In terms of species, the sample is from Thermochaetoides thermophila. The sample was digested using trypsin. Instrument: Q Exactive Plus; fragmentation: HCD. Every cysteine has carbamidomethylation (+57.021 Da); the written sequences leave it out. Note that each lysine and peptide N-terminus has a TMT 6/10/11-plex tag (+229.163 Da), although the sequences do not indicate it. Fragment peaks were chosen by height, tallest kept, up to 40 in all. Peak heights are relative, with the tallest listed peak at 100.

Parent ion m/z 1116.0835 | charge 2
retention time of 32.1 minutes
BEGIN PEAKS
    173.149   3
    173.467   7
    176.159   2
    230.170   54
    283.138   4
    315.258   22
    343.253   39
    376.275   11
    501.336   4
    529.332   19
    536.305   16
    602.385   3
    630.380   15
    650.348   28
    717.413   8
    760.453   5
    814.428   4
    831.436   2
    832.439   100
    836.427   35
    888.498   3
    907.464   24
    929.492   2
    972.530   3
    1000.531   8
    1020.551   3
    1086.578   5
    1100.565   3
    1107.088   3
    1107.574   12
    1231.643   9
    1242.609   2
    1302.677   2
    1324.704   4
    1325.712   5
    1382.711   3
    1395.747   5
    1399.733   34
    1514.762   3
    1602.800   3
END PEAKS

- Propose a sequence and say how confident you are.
  IWTSDPANPLAWNCK - confident

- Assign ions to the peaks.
  230.170 [intact tag], 283.138 [internal PAN], 315.258 [a1], 343.253 [b1], 376.275 [y1], 501.336 [a2], 529.332 [b2], 536.305 [y2], 602.385 [a3], 630.380 [b3], 650.348 [y3], 717.413 [b4], 814.428 [b5-H2O], 832.439 [b5], 836.427 [y4], 907.464 [y5], 929.492 [b6], 972.530 [a7], 1000.531 [b7], 1020.551 [y6], 1100.565 [y7-NH3], 1107.088 [parent-H2O 2+], 1107.574 [parent-NH3 2+], 1231.643 [y8], 1302.677 [y9], 1324.704 [b10], 1325.712 [b10 13C], 1382.711 [y10-NH3], 1395.747 [b11], 1399.733 [y10], 1514.762 [y11]

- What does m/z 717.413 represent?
  The ion observed at m/z 717.413 is b4. It represents the first 4 residues (IWTS), charge 1+.

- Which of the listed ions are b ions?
  b1, b2, b3, b4, b5, b6, b7, b10 and b11.

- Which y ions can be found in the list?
  y1, y2, y3, y4, y5, y6, y8, y9, y10 and y11.

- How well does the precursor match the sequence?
  Theory gives m/z 1116.0878; the error is then -3.9 ppm.